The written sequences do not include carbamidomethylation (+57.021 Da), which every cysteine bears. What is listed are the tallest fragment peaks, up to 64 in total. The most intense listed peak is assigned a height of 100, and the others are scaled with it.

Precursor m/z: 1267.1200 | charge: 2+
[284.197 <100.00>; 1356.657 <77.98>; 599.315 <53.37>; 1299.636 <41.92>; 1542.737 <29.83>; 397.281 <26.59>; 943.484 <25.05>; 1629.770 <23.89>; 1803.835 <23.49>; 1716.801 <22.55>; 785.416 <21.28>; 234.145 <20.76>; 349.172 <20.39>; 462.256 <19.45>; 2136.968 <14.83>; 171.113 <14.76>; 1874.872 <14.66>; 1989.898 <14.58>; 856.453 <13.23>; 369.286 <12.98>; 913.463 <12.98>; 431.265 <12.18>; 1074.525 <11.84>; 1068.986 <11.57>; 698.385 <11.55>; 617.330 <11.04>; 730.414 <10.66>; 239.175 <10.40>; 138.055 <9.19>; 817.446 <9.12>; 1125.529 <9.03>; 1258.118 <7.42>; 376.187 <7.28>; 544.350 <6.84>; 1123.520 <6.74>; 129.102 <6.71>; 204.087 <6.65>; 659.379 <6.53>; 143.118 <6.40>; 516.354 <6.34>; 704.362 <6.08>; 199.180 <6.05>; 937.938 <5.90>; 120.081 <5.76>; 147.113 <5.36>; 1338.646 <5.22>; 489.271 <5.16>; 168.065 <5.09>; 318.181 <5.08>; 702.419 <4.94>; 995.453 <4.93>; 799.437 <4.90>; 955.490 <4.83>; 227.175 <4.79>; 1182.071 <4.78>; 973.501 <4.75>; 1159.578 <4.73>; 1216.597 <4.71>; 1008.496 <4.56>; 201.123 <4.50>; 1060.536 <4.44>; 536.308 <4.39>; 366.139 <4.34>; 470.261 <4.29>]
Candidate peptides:
#1 GLLIFDASSSWGPQMSASVHLDSK: secure, 99%
Mods: none
Formula: C112H173N29O36S
Mass error: -2.5 ppm
Source protein: Apolipoprotein B-100 (APOB, P04114)
Species: Homo sapiens
Residues whose order the peaks leave open: G1-L2, P13-Q14
Peak identities:
| m/z | ion |
|---|---|
| 284.20 | b3 |
| 1356.66 | y13 |
| 599.32 | y5 |
| 1299.64 | y12 |
| 1542.74 | y14 |
| 397.28 | b4 |
| 943.48 | y9 |
| 1629.77 | y15 |
| 1803.84 | y17 |
| 1716.80 | y16 |
| 785.42 | y7 |
| 234.15 | y2 |
| 349.17 | y3 |
| 462.26 | y4 |
| 2136.97 | y20 |
| 171.11 | b2 |
| 1874.87 | y18 |
| 1989.90 | y19 |
| 856.45 | y8 |
| 369.29 | a4 |
| 1074.53 | y10 |
| 1068.99 | y20²⁺ |
| 698.39 | y6 |
| 730.41 | b7 |
| 817.45 | b8 |
| 1125.53 | y21²⁺ |
| 1258.12 | precursor-H2O²⁺ |
| 376.19 | int(IFD) |
| 544.35 | b5 |
| 129.10 | y1-H2O |
| 659.38 | b6 |
| 143.12 | a2 |
| 516.35 | a5 |
| 199.18 | int(LL-CO) |
| 937.94 | y18²⁺ |
| 120.08 | F immonium |
| 147.11 | y1 |
| 1338.65 | y13-H2O |
| 489.27 | int(LIFD) |
| 702.42 | a7 |
| 995.45 | y19²⁺ |
| 799.44 | b8-H2O |
| 227.18 | int(LL) |
| 1182.07 | y22²⁺ |
| 973.50 | b10-H2O |
| 1159.58 | b11-H2O |
| 1216.60 | b12-H2O |

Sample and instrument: Sample from Homo sapiens. Conditions of this sample: material: blood plasma; clinical group: obesity; extract: undepleted plasma digest. The peptides come from proteins digested with trypsin. Fragmentation: HCD.